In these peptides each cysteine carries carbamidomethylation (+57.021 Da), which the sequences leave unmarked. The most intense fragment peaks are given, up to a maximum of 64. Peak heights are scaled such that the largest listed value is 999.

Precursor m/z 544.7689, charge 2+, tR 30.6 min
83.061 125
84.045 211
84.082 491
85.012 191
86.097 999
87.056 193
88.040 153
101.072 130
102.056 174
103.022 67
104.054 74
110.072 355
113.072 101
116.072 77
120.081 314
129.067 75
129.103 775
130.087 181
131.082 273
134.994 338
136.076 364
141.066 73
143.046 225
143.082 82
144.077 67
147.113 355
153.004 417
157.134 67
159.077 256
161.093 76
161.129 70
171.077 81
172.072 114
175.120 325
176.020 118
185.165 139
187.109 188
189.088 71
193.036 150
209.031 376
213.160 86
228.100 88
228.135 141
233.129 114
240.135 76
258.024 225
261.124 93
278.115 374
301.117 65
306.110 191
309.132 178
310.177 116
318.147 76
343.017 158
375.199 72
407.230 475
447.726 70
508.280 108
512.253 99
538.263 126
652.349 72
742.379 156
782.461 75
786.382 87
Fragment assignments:
mz,ion
147.113,y1+
310.177,y2+
407.230,y3+
508.280,y4+
742.379,y6+
159.077,b2+
129.103,y1-H2O+
130.087,y1-NH3+
141.066,b2-H2O+
228.100,b3-H2O+
131.082,a2+
84.082,imm(K-NH3)
120.081,imm(F)
136.076,imm(Y)
Proposed peptides:
- ASSTSFTPYK (prob. 99%)
Modified residues: none; Formula: C49H73N11O17; Theoretical neutral mass: 1087.5186 Da; Explained intensity: 33%; Bonds covered: 6 of 9; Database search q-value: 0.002; Cleavage: one end was not made by the enzyme; Residues whose order the peaks leave open: A1-S2, S3-T4, S5-F6

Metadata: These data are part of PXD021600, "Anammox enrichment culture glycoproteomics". The study's record names Candidatus Kuenenia stuttgartensis and Candidatus Brocadia sapporoensis. Sample conditions: material: enrichment culture biomass. Enzymatic digestion was performed using trypsin. Spectra were acquired by HCD fragmentation; the instrument was Q Exactive.